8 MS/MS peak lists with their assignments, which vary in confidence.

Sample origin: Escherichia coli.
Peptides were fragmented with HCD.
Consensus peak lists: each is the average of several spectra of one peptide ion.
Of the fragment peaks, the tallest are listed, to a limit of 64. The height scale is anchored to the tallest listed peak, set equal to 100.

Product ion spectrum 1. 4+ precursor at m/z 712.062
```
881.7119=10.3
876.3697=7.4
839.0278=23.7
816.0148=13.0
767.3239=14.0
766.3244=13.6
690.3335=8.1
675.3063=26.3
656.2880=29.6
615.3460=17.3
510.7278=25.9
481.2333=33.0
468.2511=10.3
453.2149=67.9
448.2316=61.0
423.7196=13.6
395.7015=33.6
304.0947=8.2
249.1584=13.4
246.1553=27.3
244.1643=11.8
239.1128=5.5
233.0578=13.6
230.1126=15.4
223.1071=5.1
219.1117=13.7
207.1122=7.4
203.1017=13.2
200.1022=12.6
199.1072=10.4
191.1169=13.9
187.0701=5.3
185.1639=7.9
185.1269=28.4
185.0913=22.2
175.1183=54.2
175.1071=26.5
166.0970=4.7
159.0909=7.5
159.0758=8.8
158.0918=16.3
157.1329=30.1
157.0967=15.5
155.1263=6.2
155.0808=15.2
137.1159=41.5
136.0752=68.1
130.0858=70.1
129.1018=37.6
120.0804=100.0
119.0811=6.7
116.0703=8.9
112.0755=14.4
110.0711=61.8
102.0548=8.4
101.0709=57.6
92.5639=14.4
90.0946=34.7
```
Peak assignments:
| m/z | ion |
|---|---|
| 101.0709 | Imm-Q |
| 120.0804 | Imm-F |
| 158.0918 | y1-NH3 |
| 159.0909 | Imm-W |
| 175.1071 | a2 |
| 175.1183 | y1 |
| 185.0913 | b2-H2O |
| 203.1017 | b2 |
| 395.7015 | y7 2+ |
| 448.2316 | y4 |
| 453.2149 | y8 2+ |
| 510.7278 | y9 2+ |
| 656.2880 | y16 3+ |
| 675.3063 | y12 2+ |
| 766.3244 | y19 3+ |
| 839.0278 | y21 3+ |
| 881.7119 | y22 3+ |
Rank 1: TTQAFSQDC[+57.0215]RWDTLDDDRAN[+0.9840]GCIR (90%)

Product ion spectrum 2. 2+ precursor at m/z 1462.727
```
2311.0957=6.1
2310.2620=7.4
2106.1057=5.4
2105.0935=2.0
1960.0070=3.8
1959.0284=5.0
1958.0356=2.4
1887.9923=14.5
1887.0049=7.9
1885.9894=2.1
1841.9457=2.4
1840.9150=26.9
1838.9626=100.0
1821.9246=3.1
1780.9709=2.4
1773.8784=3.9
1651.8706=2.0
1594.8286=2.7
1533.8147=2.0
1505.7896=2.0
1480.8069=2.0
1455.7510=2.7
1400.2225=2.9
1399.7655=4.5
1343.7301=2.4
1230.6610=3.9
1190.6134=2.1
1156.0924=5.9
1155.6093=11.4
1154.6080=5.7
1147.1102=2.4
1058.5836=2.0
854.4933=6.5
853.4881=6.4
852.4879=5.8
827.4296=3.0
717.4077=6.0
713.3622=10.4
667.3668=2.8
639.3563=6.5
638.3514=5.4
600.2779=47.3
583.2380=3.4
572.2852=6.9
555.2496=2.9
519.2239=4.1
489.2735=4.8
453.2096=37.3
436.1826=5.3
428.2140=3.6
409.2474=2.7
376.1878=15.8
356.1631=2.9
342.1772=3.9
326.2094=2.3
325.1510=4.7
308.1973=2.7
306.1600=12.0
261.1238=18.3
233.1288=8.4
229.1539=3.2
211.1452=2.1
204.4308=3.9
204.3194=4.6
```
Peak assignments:
| m/z | ion |
|---|---|
| 376.1878 | y3 |
| 1887.0049 | y17 |
| 1887.9923 | y17 isotope |
| 1958.0356 | y18 |
| 1959.0284 | y18 isotope |
| 1960.0070 | y18 2nd isotope |
| 2105.0935 | y19 |
Rank 1: TQQEAYVFAPATLSN[+0.9840]IYYGFLAVNSR (55%) / DGQFIAEREVASLTEDSLIEMMVGRK (15%)

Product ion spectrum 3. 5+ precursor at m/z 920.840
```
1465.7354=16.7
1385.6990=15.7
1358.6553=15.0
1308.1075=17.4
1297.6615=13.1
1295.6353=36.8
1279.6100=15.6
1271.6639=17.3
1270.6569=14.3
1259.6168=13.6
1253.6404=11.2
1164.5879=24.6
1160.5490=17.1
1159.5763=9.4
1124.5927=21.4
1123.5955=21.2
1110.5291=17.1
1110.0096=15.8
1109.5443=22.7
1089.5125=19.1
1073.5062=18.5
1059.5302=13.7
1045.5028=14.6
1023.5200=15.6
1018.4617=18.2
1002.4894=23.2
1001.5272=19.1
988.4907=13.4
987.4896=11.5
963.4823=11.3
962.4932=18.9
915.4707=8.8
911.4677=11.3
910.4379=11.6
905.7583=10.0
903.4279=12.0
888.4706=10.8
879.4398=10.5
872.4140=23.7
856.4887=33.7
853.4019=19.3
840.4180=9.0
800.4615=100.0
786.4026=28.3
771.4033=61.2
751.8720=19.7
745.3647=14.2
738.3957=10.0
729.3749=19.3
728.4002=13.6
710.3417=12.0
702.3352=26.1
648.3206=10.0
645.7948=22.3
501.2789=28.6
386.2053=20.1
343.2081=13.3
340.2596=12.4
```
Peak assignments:
| m/z | ion |
|---|---|
| 343.2081 | y3 |
| 386.2053 | y7 2+ |
| 648.3206 | b11 2+ |
| 728.4002 | b6 |
| 771.4033 | y7 |
| 840.4180 | y15-H2O 2+ |
| 962.4932 | b8 |
| 963.4823 | b8 isotope |
| 988.4907 | y17 2+ |
| 1109.5443 | b9 |
| 1110.5291 | y19 2+ |
| 1295.6353 | b11 |
| 1465.7354 | b13 |
Rank 1: TIDRIESFFGELGFTVATGPEIEDDYHN[+0.9840]FDALN[+0.9840]IPGHHPAR (60%)

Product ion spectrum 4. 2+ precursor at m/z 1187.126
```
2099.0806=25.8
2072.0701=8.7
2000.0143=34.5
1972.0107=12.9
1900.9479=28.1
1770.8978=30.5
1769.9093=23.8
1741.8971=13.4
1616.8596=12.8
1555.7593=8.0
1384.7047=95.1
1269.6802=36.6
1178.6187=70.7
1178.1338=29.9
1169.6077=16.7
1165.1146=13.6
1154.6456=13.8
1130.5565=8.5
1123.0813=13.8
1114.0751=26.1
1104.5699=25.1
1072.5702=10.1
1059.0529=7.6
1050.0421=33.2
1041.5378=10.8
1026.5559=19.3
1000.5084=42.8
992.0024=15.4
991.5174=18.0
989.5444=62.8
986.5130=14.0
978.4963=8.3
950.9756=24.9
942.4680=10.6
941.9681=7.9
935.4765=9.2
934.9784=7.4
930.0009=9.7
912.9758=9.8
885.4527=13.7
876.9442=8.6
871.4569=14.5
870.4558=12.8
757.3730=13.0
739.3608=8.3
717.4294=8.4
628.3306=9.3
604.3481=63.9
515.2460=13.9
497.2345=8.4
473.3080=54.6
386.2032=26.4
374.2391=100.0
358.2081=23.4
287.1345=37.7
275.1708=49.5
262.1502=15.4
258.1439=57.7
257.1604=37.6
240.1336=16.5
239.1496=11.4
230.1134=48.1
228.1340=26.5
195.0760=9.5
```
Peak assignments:
| m/z | ion |
|---|---|
| 228.1340 | VQ internal |
| 230.1134 | b2 |
| 257.1604 | y2-H2O |
| 258.1439 | y2-NH3 |
| 275.1708 | y2 |
| 287.1345 | b3 |
| 358.2081 | a4 |
| 374.2391 | y3 |
| 386.2032 | b4 |
| 473.3080 | y4 |
| 497.2345 | b5-H2O |
| 515.2460 | b5 |
| 604.3481 | y5 |
| 628.3306 | b6 |
| 717.4294 | y6 |
| 739.3608 | b7-H2O |
| 757.3730 | b7 |
| 870.4558 | b8 |
| 876.9442 | b16-NH3 2+ |
| 885.4527 | b16 2+ |
| 930.0009 | y16 2+ |
| 941.9681 | b17-H2O 2+ |
| 942.4680 | b17-NH3 2+ |
| 950.9756 | b17 2+ |
| 989.5444 | y9 |
| 992.0024 | b18-NH3 2+ |
| 1000.5084 | b18 2+ |
| 1026.5559 | b9 |
| 1041.5378 | b19-NH3 2+ |
| 1050.0421 | b19 2+ |
| 1072.5702 | y19 2+ |
| 1104.5699 | y10 |
| 1114.0751 | b20 2+ |
| 1154.6456 | b10 |
| 1178.6187 | prec-NH3 2+ |
| 1269.6802 | b11 |
| 1384.7047 | b12 |
| 1555.7593 | b14 |
| 1741.8971 | a16 |
| 1769.9093 | b16 |
| 1770.8978 | b16 isotope |
| 1900.9479 | b17 |
| 1972.0107 | a18 |
| 2000.0143 | b18 |
| 2099.0806 | b19 |
Rank 1: TQGVELEIRKDDGNTIMVVQK (99%)

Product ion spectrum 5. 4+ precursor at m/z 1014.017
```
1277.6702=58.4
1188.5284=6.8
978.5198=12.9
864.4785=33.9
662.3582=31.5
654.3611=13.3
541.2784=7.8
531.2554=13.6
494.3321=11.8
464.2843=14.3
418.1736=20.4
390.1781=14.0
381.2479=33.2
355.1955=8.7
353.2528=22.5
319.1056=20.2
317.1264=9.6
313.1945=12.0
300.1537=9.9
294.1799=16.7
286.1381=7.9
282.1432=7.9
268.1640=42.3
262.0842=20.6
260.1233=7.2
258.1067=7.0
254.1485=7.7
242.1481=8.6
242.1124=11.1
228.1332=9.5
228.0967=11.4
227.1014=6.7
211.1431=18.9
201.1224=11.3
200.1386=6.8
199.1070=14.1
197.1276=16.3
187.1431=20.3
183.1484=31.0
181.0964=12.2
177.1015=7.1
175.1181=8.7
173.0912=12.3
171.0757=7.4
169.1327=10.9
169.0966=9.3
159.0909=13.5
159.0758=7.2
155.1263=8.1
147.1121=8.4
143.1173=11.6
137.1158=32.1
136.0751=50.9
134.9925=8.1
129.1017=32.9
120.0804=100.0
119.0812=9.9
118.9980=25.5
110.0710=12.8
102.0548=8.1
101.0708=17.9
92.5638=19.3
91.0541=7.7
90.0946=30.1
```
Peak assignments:
| m/z | ion |
|---|---|
| 102.0548 | Imm-E |
| 120.0804 | Imm-F |
| 129.1017 | y1-H2O |
| 147.1121 | y1 |
| 242.1124 | STA-H2O internal |
| 260.1233 | STA internal |
| 262.0842 | b2 |
| 268.1640 | PIG internal |
| 282.1432 | PTT-H2O internal |
| 286.1381 | PTS internal |
| 294.1799 | y2 |
| 300.1537 | PTT internal |
| 317.1264 | C[+57.0215]GV internal |
| 319.1056 | b3 |
| 381.2479 | PIGI internal |
| 390.1781 | a4 |
| 418.1736 | b4 |
| 494.3321 | PIGII internal |
| 531.2554 | b5 |
| 864.4785 | y8 |
| 978.5198 | y9 |
| 1277.6702 | y12 |
Rank 1: TC[+57.0215]GVLSEDDTFGTITIAEPIGIICGIVPTTNPTSTAIFK (60%)

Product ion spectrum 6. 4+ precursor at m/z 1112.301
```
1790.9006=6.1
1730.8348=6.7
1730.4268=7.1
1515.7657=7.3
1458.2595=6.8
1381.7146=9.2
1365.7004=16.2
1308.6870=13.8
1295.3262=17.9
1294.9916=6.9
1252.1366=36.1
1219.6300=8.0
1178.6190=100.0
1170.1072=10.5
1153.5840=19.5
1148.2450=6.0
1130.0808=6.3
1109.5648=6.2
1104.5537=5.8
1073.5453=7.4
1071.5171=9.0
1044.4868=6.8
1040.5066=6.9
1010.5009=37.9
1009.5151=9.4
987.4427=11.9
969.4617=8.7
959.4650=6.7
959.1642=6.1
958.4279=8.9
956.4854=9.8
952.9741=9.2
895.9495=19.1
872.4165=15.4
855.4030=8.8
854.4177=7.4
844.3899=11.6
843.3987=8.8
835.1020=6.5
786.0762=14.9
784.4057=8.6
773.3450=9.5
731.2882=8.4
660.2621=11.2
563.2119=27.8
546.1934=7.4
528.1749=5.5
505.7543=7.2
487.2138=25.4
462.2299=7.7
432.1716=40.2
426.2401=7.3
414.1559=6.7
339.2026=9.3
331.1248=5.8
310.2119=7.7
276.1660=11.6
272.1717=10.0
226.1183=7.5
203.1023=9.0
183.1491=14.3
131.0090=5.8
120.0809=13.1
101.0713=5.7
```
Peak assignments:
| m/z | ion |
|---|---|
| 101.0713 | Imm-Q |
| 120.0809 | Imm-F |
| 203.1023 | b2 |
| 226.1183 | PQ internal |
| 276.1660 | y2 |
| 310.2119 | PIV internal |
| 331.1248 | TND internal |
| 339.2026 | PLQ internal |
| 414.1559 | b4-H2O |
| 432.1716 | b4 |
| 462.2299 | y4 |
| 505.7543 | y9 2+ |
| 563.2119 | b5 |
| 660.2621 | b6 |
| 773.3450 | b7 |
| 784.4057 | y7 |
| 786.0762 | y21 3+ |
| 835.1020 | y22 3+ |
| 872.4165 | b8 |
| 895.9495 | y16 2+ |
| 952.9741 | y17 2+ |
| 987.4427 | b9 |
| 1009.5151 | y18 2+ |
| 1010.5009 | y9 |
| 1073.5453 | y19 2+ |
| 1130.0808 | y20 2+ |
| 1170.1072 | y21-NH3 2+ |
| 1178.6190 | y21 2+ |
| 1252.1366 | y22 2+ |
| 1295.3262 | y35 3+ |
| 1458.2595 | y26 2+ |
| 1515.7657 | y27 2+ |
| 1790.9006 | y16 |
Rank 1: TTNDMPIVDPQGFDALN[+0.9840]LFPLQINPHFTNALPEGHKGETR (99%)

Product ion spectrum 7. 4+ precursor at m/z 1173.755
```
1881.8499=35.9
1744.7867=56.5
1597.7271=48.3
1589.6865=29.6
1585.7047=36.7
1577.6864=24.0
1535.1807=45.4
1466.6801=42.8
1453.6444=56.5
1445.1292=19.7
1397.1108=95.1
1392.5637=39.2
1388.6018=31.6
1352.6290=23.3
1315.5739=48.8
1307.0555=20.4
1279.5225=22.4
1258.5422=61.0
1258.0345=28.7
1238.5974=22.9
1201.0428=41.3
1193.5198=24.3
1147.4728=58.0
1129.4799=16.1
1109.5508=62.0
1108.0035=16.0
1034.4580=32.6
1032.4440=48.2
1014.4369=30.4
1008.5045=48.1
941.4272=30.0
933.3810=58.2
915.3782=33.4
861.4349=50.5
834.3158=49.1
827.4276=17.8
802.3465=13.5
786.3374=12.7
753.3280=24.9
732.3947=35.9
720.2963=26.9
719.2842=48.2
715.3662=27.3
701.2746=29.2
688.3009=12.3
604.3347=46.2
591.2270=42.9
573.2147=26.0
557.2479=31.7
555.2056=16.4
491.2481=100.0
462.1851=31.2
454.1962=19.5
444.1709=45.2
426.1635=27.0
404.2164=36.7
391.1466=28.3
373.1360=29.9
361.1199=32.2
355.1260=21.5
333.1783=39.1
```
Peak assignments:
| m/z | ion |
|---|---|
| 333.1783 | y3 |
| 373.1360 | b4-H2O |
| 391.1466 | b4 |
| 404.2164 | y4 |
| 444.1709 | b5-H2O |
| 462.1851 | b5 |
| 491.2481 | y5 |
| 573.2147 | b6-H2O |
| 591.2270 | b6 |
| 604.3347 | y6 |
| 701.2746 | b8-H2O |
| 715.3662 | y7-NH3 |
| 719.2842 | b8 |
| 720.2963 | b8 isotope |
| 732.3947 | y7 |
| 834.3158 | b9 |
| 861.4349 | y8 |
| 915.3782 | b10-H2O |
| 933.3810 | b10 |
| 941.4272 | y16 2+ |
| 1008.5045 | y9 |
| 1014.4369 | b11-H2O |
| 1032.4440 | b11 |
| 1034.4580 | y17 2+ |
| 1108.0035 | y18 2+ |
| 1109.5508 | y10 |
| 1129.4799 | b12-H2O |
| 1147.4728 | b12 |
| 1201.0428 | y20 2+ |
| 1238.5974 | y11 |
| 1258.5422 | y21 2+ |
| 1307.0555 | y22-NH3 2+ |
| 1315.5739 | y22 2+ |
| 1352.6290 | y12 |
| 1388.6018 | y23-NH3 2+ |
| 1397.1108 | y23 2+ |
| 1445.1292 | y24-NH3 2+ |
| 1453.6444 | y24 2+ |
| 1466.6801 | y13 |
| 1535.1807 | y25 2+ |
| 1585.7047 | y26 2+ |
| 1597.7271 | y14 |
| 1744.7867 | y15 |
| 1881.8499 | y16 |
Rank 1: STDSAEGADVVDM[+15.9949]N[+0.9840]LTYLYNDGEFWHFMNNETFEQLSADAK (99%)

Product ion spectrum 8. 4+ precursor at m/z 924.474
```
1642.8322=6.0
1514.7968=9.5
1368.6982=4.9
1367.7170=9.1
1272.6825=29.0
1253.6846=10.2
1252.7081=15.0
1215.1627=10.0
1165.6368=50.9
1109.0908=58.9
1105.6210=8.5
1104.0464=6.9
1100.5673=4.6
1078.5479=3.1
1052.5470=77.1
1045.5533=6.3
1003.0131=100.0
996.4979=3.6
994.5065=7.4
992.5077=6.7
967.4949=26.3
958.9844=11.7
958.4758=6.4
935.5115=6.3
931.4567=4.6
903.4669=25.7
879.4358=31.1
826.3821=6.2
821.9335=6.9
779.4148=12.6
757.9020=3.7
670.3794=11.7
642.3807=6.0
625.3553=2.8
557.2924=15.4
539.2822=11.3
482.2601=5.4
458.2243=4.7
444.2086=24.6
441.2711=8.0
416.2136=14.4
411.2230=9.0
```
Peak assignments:
| m/z | ion |
|---|---|
| 411.2230 | y3 |
| 441.2711 | DVLL internal |
| 444.2086 | TQDV internal |
| 482.2601 | y4 |
| 757.9020 | y13 2+ |
| 779.4148 | y7 |
| 821.9335 | y14 2+ |
| 903.4669 | y15 2+ |
| 935.5115 | y8 |
| 958.4758 | y16-H2O 2+ |
| 958.9844 | y16-NH3 2+ |
| 967.4949 | y16 2+ |
| 994.5065 | y17-NH3 2+ |
| 1003.0131 | y17 2+ |
| 1052.5470 | y18 2+ |
| 1078.5479 | y28 3+ |
| 1100.5673 | y19-NH3 2+ |
| 1105.6210 | y10 |
| 1109.0908 | y19 2+ |
| 1165.6368 | y20 2+ |
| 1215.1627 | y21 2+ |
| 1252.7081 | y11 |
| 1272.6825 | y22 2+ |
| 1367.7170 | y12 |
| 1368.6982 | y12 isotope |
| 1514.7968 | y13 |
| 1642.8322 | y14 |
Rank 1: TN[+0.9840]TSGFANKTQDVLLVAQYQFDFGLRPSIAYTK (55%) / TNTSGFAN[+0.9840]KTQDVLLVAQYQFDFGLRPSIAYTK (45%)